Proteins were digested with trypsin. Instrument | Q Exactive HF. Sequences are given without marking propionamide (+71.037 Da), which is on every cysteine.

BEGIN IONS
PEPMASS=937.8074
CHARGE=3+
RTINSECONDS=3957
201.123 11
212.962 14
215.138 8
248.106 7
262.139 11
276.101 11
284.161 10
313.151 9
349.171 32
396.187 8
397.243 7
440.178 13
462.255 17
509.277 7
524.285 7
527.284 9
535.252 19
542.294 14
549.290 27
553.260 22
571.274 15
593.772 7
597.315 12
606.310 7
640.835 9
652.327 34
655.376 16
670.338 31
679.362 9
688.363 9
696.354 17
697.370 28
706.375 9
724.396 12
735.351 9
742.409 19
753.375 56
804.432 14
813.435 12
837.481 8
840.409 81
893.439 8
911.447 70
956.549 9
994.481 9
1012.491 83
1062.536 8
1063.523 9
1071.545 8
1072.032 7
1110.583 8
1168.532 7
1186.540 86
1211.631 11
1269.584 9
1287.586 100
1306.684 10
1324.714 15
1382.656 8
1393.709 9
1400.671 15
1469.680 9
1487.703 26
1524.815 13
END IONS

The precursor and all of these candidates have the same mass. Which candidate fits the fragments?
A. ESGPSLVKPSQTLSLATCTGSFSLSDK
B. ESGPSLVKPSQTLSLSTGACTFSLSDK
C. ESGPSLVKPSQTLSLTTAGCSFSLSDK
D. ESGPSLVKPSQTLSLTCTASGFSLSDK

(D)

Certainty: confident, 99%
Ion assignments:
ion	m/z
y12	1287.586
y11	1186.540
y10	1012.491
y8	840.409
y9	911.447
y7	753.375
b7-H2O	652.327
y3	349.171
b7	670.338
b14-H2O²⁺	697.370
y5	549.290
y14	1487.703
b6-H2O	553.260
y4	462.255
y6	696.354
y13	1400.671
b6	571.274
b13	1324.714
b16-H2O²⁺	804.432
b5-H2O	440.178
b15	1524.815
b12-H2O²⁺	597.315
b16²⁺	813.435
internal SL	201.123
internal TC	276.101
b12	1211.631
y2	262.139
b13-H2O	1306.684
b14-H2O	1393.709
internal PSQTL	527.284
b14²⁺	706.375
y14-H2O²⁺	735.351
y12-H2O	1269.584
y14-H2O	1469.680
internal PSQ	313.151
y10-H2O	994.481
y9-H2O	893.439
b11	1110.583
y20-H2O²⁺	1062.536
internal TL	215.138
y13-H2O	1382.656
y20²⁺	1071.545
internal TC-CO	248.106
y11-H2O	1168.532
internal PSLV	397.243
b12²⁺	606.310
y11²⁺	593.772